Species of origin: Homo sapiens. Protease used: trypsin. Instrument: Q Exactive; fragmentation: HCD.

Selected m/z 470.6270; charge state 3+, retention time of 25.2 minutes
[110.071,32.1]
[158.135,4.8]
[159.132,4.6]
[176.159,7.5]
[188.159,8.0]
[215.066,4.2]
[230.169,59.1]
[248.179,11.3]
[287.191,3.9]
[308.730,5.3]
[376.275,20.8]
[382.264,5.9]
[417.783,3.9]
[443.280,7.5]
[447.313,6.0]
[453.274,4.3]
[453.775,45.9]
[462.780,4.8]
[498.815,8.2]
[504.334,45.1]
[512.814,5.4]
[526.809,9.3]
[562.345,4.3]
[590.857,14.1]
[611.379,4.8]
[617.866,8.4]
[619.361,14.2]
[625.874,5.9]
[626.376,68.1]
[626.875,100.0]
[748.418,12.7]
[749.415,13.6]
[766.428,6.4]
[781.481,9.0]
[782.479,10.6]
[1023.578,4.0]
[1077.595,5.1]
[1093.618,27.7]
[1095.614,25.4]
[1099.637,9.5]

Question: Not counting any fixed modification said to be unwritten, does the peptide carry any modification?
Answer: Yes, record a TMT 6/10/11-plex tag on the N-terminus, a TMT 6/10/11-plex tag on K2 and a TMT 6/10/11-plex tag on K7.

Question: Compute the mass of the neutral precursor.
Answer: Neutral mass = 3 × (m/z − 1.00728) = 1408.859 Da.

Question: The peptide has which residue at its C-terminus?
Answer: Lysine (K)

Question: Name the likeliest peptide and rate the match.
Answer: [TMT6plex]-GK[TMT6plex]FDGAK[TMT6plex]
Probability: 99%
Not ruled out: none found

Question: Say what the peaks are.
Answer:
- 376.275: y1 +K[TMT6plex]
- 447.313: y2 +A
- 504.334: y3 +G
- 619.361: y4 +D
- 766.428: y5 +F
- 562.345: y6²⁺ +K[TMT6plex]
- 287.191: b1 +[TMT6plex]-G
- 453.775: b4²⁺ +K[TMT6plex]FD
- 748.418: y5-H2O
- 230.169: cleaved tag

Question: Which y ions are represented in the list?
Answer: y1, y2, y3, y4, y5 and y6.

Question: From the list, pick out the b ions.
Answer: b1 and b4.